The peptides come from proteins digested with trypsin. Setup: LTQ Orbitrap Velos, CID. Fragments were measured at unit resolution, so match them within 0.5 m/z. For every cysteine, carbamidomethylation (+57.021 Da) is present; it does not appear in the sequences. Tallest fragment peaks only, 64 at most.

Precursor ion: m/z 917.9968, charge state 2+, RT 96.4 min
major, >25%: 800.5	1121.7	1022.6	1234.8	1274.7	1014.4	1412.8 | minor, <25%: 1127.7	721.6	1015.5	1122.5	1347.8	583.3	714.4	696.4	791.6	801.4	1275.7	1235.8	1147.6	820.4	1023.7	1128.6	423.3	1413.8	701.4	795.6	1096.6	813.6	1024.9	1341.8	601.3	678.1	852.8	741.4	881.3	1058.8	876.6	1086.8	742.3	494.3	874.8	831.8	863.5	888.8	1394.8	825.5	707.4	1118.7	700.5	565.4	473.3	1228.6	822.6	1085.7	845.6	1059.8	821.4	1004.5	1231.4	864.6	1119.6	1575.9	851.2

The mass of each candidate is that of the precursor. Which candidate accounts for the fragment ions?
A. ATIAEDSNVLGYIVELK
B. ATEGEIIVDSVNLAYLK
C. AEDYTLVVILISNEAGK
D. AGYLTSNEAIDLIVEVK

ATEGEIIVDSVNLAYLK, listed as B.

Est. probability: 99%
Fragment annotation: 423.3 y3, 494.3 y4, 583.3 b6-H2O, 601.3 b6, 696.4 b7-H2O, 714.4 b7, 721.6 y6, 813.6 b8, 820.4 y7, 821.4 y7 isotope, 1004.5 y9-H2O, 1022.6 y9, 1023.7 y9 isotope, 1096.6 b11-H2O, 1121.7 y10, 1122.5 y10 isotope, 1228.6 b12, 1234.8 y11, 1235.8 y11 isotope, 1341.8 b13, 1347.8 y12, 1394.8 b14-H2O, 1412.8 b14, 1413.8 b14 isotope, 1575.9 b15